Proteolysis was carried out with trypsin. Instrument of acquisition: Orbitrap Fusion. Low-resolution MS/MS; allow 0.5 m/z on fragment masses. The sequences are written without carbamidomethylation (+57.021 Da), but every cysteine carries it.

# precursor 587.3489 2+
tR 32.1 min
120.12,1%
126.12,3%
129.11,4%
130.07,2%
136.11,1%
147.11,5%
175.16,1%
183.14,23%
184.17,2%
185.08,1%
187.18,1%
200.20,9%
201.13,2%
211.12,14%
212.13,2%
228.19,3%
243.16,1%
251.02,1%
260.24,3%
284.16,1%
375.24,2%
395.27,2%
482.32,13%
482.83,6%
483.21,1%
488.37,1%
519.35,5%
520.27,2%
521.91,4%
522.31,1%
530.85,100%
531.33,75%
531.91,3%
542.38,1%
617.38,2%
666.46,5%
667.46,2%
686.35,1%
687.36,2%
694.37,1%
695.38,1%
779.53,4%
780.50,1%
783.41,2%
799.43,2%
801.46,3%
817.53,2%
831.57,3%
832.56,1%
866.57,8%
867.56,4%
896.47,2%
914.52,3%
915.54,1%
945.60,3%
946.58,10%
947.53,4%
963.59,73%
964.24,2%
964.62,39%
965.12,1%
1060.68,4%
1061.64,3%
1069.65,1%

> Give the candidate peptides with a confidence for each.
- IPPSLFGTTLK | firm

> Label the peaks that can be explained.
y1-H2O	129.11
y1	147.11
a2	183.14
b2	211.12
y2	260.24
b4	395.27
y9^2+	482.32
y5	519.35
y5 iso1	520.27
y10^2+	530.85
y6	666.46
y6 iso1	667.46
y7	779.53
y7 iso1	780.50
y8	866.57
y8 iso1	867.56
b9	914.52
b9 iso1	915.54
y9-H2O	945.60
y9-NH3	946.58
y9-NH3 iso1	947.53
y9	963.59
y10	1060.68
y10 iso1	1061.64